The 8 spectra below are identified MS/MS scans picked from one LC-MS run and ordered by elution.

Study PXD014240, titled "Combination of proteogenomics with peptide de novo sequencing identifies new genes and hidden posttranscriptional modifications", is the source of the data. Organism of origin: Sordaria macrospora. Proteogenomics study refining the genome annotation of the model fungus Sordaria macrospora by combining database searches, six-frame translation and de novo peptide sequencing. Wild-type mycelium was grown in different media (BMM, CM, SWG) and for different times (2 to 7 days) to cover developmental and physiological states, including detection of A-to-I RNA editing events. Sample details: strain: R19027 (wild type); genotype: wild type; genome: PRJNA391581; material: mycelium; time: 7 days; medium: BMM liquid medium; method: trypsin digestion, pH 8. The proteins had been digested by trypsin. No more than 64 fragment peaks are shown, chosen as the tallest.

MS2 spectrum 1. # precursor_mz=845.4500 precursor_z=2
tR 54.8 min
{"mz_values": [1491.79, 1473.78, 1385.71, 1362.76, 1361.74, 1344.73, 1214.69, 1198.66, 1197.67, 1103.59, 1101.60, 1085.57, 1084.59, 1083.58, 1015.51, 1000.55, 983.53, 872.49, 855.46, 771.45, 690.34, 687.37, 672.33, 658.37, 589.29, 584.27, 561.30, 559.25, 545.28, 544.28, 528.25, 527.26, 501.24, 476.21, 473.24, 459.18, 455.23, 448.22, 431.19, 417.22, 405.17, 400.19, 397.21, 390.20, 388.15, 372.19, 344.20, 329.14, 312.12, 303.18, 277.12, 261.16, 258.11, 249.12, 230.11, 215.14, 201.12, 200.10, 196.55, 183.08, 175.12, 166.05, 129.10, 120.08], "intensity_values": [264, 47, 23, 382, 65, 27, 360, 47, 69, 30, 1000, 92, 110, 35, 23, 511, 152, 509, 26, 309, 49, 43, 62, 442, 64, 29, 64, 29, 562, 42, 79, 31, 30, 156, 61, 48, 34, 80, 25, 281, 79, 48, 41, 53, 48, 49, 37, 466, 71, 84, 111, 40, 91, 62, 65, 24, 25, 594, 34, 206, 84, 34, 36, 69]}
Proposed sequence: AQEFLTQTLIQNQR
P(correct): 99%
Runners-up: none close
Calculated mass: 1688.8846 Da; Intensity explained: 82%; Taxon: Sordaria macrospora; Order taken from the database: A1-Q2
Fragment assignments: 120.08 F immonium, 175.12 y1+, 183.08 b2-NH3+, 200.10 b2+, 215.14 internal LT, 230.11 internal TQ, 249.12 internal EF-CO, 258.11 internal QE, 261.16 internal FL, 277.12 internal EF, 303.18 y2+, 312.12 b3-NH3+, 329.14 b3+, 372.19 internal EFL-H2O, 390.20 internal EFL, 400.19 y3-NH3+, 417.22 y3+, 448.22 a4+, 459.18 b4-NH3+, 476.21 b4+, 528.25 y4-NH3+, 545.28 y4+, 561.30 a5+, 589.29 b5+, 658.37 y5+, 672.33 b6-H2O+, 690.34 b6+, 771.45 y6+, 855.46 y7-NH3+, 872.49 y7+, 983.53 y8-NH3+, 1000.55 y8+, 1015.51 b9-NH3+, 1083.58 y9-H2O+, 1101.60 y9+, 1197.67 y10-NH3+, 1214.69 y10+, 1344.73 y11-NH3+, 1361.74 y11+, 1473.78 y12-NH3+

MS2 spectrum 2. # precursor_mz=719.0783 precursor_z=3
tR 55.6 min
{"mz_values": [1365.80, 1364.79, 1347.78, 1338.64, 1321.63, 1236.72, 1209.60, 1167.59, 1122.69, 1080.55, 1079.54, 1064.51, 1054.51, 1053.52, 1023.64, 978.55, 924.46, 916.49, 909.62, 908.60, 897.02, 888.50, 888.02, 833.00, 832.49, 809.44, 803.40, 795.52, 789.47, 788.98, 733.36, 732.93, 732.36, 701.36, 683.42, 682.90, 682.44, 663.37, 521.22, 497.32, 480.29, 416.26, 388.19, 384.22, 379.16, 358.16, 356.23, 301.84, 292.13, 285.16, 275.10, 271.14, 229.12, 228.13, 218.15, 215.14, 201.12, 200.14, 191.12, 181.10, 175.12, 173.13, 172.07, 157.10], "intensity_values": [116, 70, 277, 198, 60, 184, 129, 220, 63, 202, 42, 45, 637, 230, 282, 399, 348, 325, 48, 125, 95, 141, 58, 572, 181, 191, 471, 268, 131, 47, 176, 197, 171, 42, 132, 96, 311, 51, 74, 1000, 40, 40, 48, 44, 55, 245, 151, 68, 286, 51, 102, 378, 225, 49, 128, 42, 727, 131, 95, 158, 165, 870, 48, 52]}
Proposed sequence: TVYQSLVQNVDILGKPPKR
P(correct): 99%
Runners-up: none close
Calculated mass: 2154.2161 Da; Intensity explained: 38%; Taxon: Sordaria macrospora; Order taken from the database: T1-V2, Y3-Q4, L6-V7, G14-K15, P16-K18
Fragment assignments: 173.13 a2+, 175.12 y1+, 201.12 b2+, 379.16 internal YQS, 480.29 y4-NH3+, 497.32 y4+, 682.44 y6+, 682.90 y12++, 788.98 y14++, 795.52 y7+, 832.49 y15++, 888.02 y16-NH3++, 908.60 y8+, 1023.64 y9+, 1122.69 y10+, 1236.72 y11+, 1347.78 y12-NH3+, 1364.79 y12+
Apparently also in the isolation window: DLEYLASNDLQR (2+), giving 229.12 b2+, 358.16 b3+, 416.26 y3+, 521.22 b4+, 732.36 y6+, 803.40 y7+, 916.49 y8+, 1079.54 y9+

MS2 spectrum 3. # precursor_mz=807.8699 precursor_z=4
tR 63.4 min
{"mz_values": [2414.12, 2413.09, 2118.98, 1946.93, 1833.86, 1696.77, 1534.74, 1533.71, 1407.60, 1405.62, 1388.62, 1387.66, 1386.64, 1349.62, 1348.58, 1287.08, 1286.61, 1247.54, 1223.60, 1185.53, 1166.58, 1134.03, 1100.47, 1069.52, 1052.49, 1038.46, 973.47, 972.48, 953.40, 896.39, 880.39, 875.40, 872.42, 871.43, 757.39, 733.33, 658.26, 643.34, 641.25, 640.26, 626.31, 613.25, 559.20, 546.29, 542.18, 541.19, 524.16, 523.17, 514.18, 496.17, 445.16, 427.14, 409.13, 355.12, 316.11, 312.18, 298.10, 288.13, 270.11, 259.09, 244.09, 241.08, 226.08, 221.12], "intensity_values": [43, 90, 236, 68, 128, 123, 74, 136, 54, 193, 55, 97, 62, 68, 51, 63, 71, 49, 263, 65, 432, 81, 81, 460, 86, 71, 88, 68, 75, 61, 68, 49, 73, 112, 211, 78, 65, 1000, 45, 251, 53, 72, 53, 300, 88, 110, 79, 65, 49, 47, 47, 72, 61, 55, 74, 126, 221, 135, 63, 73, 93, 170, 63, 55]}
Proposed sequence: EGEENVGTFFGDIHYFYGPPTNNPPHHR
P(correct): 98%
Runners-up: none close
Calculated mass: 3227.4486 Da; Intensity explained: 70%; Taxon: Sordaria macrospora; Order taken from the database: E1-E3, G7-T8, G11-D12, P25-H26, H27-R28
Fragment assignments: 226.08 internal EN-H2O, 241.08 internal EE-H2O, 244.09 internal EN, 259.09 internal EE, 298.10 b3-H2O+, 312.18 y2+, 316.11 b3+, 427.14 b4-H2O+, 445.16 b4+, 541.19 b5-H2O+, 542.18 b5-NH3+, 546.29 y4+, 559.20 b5+, 626.31 y5-NH3+, 640.26 b6-H2O+, 641.25 b6-NH3+, 643.34 y5+, 658.26 b6+, 757.39 y6+, 871.43 y7+, 972.48 y8+, 1052.49 y9-NH3+, 1069.52 y9+, 1166.58 y10+, 1223.60 y11+, 1386.64 y12+, 1533.71 y13+, 1696.77 y14+, 1833.86 y15+, 1946.93 y16+, 2118.98 y18+, 2413.09 y20+

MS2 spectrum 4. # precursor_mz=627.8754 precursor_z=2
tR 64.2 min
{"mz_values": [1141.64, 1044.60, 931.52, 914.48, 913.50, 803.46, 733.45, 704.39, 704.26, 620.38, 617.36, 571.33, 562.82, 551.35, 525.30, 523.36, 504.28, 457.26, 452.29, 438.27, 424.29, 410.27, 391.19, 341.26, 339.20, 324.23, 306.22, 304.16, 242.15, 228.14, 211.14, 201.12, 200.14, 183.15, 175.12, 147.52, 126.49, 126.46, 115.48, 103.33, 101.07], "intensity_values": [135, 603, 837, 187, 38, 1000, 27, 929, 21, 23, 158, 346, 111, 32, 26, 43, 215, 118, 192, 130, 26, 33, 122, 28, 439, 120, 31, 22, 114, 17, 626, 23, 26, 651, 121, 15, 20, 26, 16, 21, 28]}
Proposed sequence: LPLQVSILSER
P(correct): 99%
Runners-up: none close
Calculated mass: 1253.7343 Da; Intensity explained: 97%; Taxon: Sordaria macrospora; Order taken from the database: none
Fragment assignments: 101.07 Q immonium, 175.12 y1+, 183.15 a2+, 200.14 internal QV-CO, 201.12 internal SI, 211.14 b2+, 228.14 internal QV, 242.15 internal LQ, 304.16 y2+, 306.22 b3-H2O+, 324.23 b3+, 339.20 internal PLQ, 391.19 y3+, 424.29 a4+, 438.27 internal PLQV, 452.29 b4+, 457.26 y8-H2O++, 504.28 y4+, 523.36 a5+, 551.35 b5+, 562.82 y10-NH3++, 571.33 y10++, 617.36 y5+, 620.38 b6-H2O+, 704.39 y6+, 733.45 b7-H2O+, 803.46 y7+, 913.50 y8-H2O+, 914.48 y8-NH3+, 931.52 y8+, 1044.60 y9+, 1141.64 y10+

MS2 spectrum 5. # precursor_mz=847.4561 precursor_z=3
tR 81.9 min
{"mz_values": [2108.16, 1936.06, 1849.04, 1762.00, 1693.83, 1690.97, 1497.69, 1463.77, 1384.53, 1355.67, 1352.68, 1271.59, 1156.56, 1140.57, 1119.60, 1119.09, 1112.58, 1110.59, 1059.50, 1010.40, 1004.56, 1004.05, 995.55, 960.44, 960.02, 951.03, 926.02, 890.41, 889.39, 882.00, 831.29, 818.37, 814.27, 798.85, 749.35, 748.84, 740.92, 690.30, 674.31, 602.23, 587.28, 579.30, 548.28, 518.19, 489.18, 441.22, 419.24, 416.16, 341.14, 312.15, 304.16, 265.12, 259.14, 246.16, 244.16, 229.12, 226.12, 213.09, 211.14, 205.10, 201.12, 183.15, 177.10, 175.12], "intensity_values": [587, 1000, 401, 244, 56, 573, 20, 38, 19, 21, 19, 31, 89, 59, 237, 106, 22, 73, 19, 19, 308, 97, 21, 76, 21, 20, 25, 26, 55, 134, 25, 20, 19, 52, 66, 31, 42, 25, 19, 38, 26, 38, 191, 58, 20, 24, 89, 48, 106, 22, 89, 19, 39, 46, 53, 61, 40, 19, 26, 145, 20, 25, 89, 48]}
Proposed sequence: GFVETASSAPLPLIPQRLDEFPR
P(correct): 99%
Runners-up: none close
Calculated mass: 2539.3435 Da; Intensity explained: 72%; Taxon: Sordaria macrospora; Order taken from the database: G1-F2, P10-L11, P12-I14, P15-D19, F21-P22
Fragment assignments: 175.12 y1+, 177.10 a2+, 183.15 internal PL-CO, 201.12 internal VE-CO, 205.10 b2+, 211.14 internal PL, 226.12 internal PQ, 229.12 internal VE, 304.16 b3+, 419.24 y3+, 548.28 y4+, 579.30 y9++, 587.28 b6-H2O+, 674.31 b7-H2O+, 740.92 y12++, 960.02 y17-NH3++, 995.55 y18-NH3++, 1004.05 y18++, 1110.59 y20-NH3++, 1119.09 y20++, 1119.60 y20++ 13C, 1140.57 y9-NH3+, 1463.77 y12-NH3+, 1690.97 y14+, 1762.00 y15+, 1849.04 y16+, 1936.06 y17+, 2108.16 y19+
Apparently also in the isolation window: FNGNWNDPVPQDPVAAQAEEDAR (3+), giving 246.16 y2+, 818.37 y7+, 889.39 y8+, 960.44 y9+, 1156.56 y11+, 1271.59 y12+

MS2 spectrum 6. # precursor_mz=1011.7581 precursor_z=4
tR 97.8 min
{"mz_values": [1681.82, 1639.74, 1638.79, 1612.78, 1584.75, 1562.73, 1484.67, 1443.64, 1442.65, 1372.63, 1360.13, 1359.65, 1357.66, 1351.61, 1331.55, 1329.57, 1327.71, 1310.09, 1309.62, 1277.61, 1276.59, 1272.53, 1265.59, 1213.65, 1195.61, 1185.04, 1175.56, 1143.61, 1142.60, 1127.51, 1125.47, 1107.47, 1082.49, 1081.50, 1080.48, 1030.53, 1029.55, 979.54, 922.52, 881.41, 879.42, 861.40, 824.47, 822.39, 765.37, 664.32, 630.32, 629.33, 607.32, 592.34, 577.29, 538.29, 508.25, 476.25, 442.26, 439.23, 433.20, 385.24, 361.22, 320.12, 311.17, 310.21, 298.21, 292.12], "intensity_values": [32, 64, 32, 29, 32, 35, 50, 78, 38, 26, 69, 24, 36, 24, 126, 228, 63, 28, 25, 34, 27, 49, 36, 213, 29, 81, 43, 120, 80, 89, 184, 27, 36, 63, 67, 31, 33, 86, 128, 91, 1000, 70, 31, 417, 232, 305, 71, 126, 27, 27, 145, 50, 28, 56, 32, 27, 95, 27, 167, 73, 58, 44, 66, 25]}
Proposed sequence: AILSGPAGGVVGYAITSYDENTRIPVIGFDMGGTSTDVSR
P(correct): 99%
Runners-up: none close
Calculated mass: 4042.9946 Da; Intensity explained: 69%; Taxon: Sordaria macrospora; Order taken from the database: A1-L3, P6-V11, Y13-A14, T16-S17, Y18-I24, P25-V26, D30-M31, V38-R40
Fragment assignments: 298.21 b3+, 310.21 internal IPV, 320.12 internal GFD, 361.22 y3+, 385.24 b4+, 433.20 internal IGFD, 442.26 b5+, 476.25 y4+, 577.29 y5+, 592.34 b7-H2O+, 629.33 internal PVIGFD, 664.32 y6+, 765.37 y7+, 822.39 y8+, 861.40 y9-H2O+, 879.42 y9+, 922.52 b11+, 979.54 b12+, 1107.47 y11-H2O+, 1125.47 y11+, 1175.56 y22-NH3++, 1213.65 b14+, 1265.59 y23++, 1272.53 y12+, 1329.57 y13+, 1359.65 y25++, 1442.65 y14+, 1638.79 y16+, 1681.82 b34-H2O++

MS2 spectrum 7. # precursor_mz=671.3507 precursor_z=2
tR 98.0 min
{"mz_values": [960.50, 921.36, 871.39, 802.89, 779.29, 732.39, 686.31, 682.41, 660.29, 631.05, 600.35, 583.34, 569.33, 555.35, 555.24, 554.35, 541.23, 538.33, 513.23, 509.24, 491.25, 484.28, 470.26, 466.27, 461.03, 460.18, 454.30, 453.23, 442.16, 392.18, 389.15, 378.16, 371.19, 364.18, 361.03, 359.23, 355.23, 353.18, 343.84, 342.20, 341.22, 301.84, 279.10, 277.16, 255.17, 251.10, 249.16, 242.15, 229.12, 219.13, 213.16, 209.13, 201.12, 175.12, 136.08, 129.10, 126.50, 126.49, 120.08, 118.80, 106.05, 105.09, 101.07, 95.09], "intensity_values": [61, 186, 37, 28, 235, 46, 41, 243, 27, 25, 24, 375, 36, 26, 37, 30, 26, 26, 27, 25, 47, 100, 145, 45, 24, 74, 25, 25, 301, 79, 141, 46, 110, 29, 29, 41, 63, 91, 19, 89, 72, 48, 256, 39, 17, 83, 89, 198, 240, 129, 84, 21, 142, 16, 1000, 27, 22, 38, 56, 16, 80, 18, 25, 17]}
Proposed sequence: VELQLVYDYLS
P(correct): 99%
Runners-up: none close
Calculated mass: 1340.6864 Da; Intensity explained: 75%; Taxon: Sordaria macrospora; Order taken from the database: V1-E2, Y7-D8
Fragment assignments: 101.07 Q immonium, 106.05 y1+, 136.08 Y immonium, 201.12 a2+, 213.16 internal LV, 219.13 y2+, 229.12 b2+, 242.15 internal LQ, 249.16 internal YL-CO, 251.10 internal YD-CO, 277.16 internal YL, 279.10 internal YD, 341.22 internal QLV, 342.20 b3+, 353.18 internal ELQ-H2O, 355.23 internal LQL, 364.18 y3-H2O+, 371.19 internal ELQ, 378.16 internal VYD, 392.18 internal DYL, 442.16 internal YDY, 453.23 b4-NH3+, 454.30 internal LQLV, 470.26 b4+, 484.28 internal ELQL, 491.25 internal LVYD, 541.23 internal VYDY, 555.24 internal YDYL, 555.35 a5+, 583.34 b5+, 660.29 y5+, 682.41 b6+, 960.50 b8+

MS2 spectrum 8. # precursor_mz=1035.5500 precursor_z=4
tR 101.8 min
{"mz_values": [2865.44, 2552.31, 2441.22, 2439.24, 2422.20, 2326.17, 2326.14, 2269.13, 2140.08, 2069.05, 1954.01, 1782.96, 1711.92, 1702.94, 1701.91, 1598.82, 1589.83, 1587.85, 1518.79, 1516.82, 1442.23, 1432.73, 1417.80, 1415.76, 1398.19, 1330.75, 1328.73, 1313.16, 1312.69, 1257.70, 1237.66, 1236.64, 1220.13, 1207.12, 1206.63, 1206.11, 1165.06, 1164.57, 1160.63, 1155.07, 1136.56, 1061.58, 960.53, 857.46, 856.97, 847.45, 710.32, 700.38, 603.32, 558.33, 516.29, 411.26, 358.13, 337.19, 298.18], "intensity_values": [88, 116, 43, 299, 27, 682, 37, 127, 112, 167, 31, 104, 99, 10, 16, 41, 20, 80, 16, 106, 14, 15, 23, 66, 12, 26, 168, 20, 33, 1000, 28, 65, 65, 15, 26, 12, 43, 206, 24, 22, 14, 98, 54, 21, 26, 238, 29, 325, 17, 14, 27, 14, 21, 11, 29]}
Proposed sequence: DWTVAHGLTVRPPPAIAGNDAEGILATSAPVTLFPSPFPR
P(correct): 99%
Runners-up: none close
Calculated mass: 4138.1640 Da; Intensity explained: 87%; Taxon: Sordaria macrospora; Order taken from the database: D1-H6, G7-R11, P12-A15, G18-N19, P37-R40
Fragment assignments: 298.18 internal PVT, 358.13 internal AGND, 411.26 internal PVTL, 516.29 y4+, 558.33 internal PVTLF, 603.32 y5+, 700.38 y6+, 710.32 b6+, 847.45 y7+, 960.53 y8+, 1061.58 y9+, 1155.07 b23-NH3++, 1160.63 y10+, 1206.11 y24-NH3++, 1220.13 b24++, 1236.64 b11+, 1257.70 y11+, 1328.73 y12+, 1415.76 y13+, 1432.73 b29-H2O++, 1516.82 y14+, 1587.85 y15+, 1598.82 b15+, 1711.92 b16+, 1782.96 b17+, 1954.01 b19+, 2069.05 b20+, 2140.08 b21+, 2269.13 b22+, 2326.17 b23+, 2422.20 b24-NH3+, 2439.24 b24+, 2552.31 b25+, 2865.44 b29-NH3+